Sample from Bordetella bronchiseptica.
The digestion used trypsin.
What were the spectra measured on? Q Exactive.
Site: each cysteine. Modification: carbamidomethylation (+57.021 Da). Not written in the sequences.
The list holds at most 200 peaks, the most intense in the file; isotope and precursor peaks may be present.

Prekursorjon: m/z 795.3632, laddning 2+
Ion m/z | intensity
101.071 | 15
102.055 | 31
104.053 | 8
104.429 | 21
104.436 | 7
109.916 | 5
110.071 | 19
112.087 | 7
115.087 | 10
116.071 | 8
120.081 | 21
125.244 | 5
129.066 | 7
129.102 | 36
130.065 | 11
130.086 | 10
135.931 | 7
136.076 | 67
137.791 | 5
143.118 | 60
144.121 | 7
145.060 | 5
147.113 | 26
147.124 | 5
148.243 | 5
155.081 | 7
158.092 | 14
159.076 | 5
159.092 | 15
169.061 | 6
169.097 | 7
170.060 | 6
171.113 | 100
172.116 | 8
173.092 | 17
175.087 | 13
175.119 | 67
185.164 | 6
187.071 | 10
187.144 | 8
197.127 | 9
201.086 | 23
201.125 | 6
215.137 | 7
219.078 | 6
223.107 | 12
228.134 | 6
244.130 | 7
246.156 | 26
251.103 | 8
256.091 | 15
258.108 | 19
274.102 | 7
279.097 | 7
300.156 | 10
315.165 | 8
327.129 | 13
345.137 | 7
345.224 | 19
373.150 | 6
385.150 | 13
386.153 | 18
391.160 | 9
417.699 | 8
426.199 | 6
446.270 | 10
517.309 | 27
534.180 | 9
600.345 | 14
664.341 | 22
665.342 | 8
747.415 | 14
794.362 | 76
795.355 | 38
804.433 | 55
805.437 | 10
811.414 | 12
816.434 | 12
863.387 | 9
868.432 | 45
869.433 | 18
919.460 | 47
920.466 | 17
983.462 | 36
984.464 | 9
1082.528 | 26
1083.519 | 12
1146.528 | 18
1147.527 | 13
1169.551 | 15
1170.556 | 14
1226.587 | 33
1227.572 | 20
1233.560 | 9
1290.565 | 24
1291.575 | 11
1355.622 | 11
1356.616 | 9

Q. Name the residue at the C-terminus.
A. R (arginine).

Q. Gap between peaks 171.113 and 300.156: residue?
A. Measured gap 129.043 versus residue mass 129.043: a match to glutamate (E).

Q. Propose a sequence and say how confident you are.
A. VAEGSYDGFM(ox)ATVAR
How sure: confident

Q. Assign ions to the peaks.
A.
  102.055 E immonium
  104.053 M immonium
  112.087 R-NH3 immonium
  120.081 F immonium
  136.076 Y immonium
  143.118 a2+
  144.121 a2+ isotope
  145.060 internal GS
  155.081 internal AT-H2O
  158.092 y1-NH3+
  159.076 internal EG-CO
  169.061 internal EG-H2O
  171.113 b2+
  172.116 b2+ isotope
  173.092 internal AT
  175.119 y1+
  187.071 internal EG
  201.086 internal AE
  201.125 internal TV
  219.078 internal M(ox)A
  223.107 internal SY-CO
  246.156 y2+
  251.103 internal SY
  256.091 internal EGS-H2O
  258.108 internal AEG
  274.102 internal EGS
  279.097 internal YD
  300.156 b3+
  345.224 y3+
  426.199 b5-H2O+
  446.270 y4+
  517.309 y5+
  600.345 y6-CH4SO+
  664.341 y6+
  665.342 y6+ isotope
  747.415 y7-CH4SO+
  804.433 y8-CH4SO+
  805.437 y8-CH4SO+ isotope
  811.414 y7+
  868.432 y8+
  869.433 y8+ isotope
  919.460 y9-CH4SO+
  920.466 y9-CH4SO+ isotope
  983.462 y9+
  984.464 y9+ isotope
  1082.528 y10-CH4SO+
  1146.528 y10+
  1147.527 y10+ isotope
  1169.551 y11-CH4SO+
  1170.556 y11-CH4SO+ isotope
  1233.560 y11+
  1290.565 y12+
  1291.575 y12+ isotope
  1355.622 y13-CH4SO+
  1356.616 y13-CH4SO+ isotope